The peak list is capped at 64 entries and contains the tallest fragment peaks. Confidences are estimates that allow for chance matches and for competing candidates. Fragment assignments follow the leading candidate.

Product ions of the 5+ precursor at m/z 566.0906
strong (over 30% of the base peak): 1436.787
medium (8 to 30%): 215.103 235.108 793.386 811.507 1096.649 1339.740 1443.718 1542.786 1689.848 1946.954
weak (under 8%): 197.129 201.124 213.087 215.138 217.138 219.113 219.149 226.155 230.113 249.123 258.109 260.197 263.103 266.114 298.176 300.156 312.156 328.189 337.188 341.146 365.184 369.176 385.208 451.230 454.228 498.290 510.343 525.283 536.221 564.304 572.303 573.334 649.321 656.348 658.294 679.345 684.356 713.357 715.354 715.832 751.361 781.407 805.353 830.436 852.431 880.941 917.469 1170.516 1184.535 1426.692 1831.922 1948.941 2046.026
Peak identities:
ion	m/z
b2	215.103
DAA internal	258.109
y2	260.197
GIE internal	300.156
PVD internal	312.156
b3	328.189
GPVD internal	369.176
b4	385.208
PVDAA internal	454.228
b5	498.290
y4	510.343
FVC[+57.0215]E internal	536.221
b7	684.356
y11-H2O++	713.357
b8	781.407
y14++	880.941
y11-NH3	1426.692
y11	1443.718
y12	1542.786
y13	1689.848
y15	1831.922
y16	1946.954
y17	2046.026
Proposed peptide: DVLGIEGPVDAAFVC[+57.0215]EDH[+57.0215]HVVHIIK
Assignment confidence: 25%
Other candidates: DVLGIEGPVDAAFVC[+57.0215]EDHH[+57.0215]VVHIIK (25%); DVLGIEGPVDAAFVC[+57.0215]ED[+57.0215]HHVVHIIK (10%); DVLGIEGPVDAAFVC[+57.0215]E[+57.0215]DHHVVHIIK (10%)
Precursor neutral mass: 2825.417 Da

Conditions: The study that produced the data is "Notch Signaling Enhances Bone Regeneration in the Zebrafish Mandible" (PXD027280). Origin (species): Danio rerio. The sample: material: regenerating mandible tissue. The peptides come from proteins digested with trypsin. Measured on Q Exactive HF. Processing: isotope clusters collapsed and converted to charge 1; other peaks left as measured.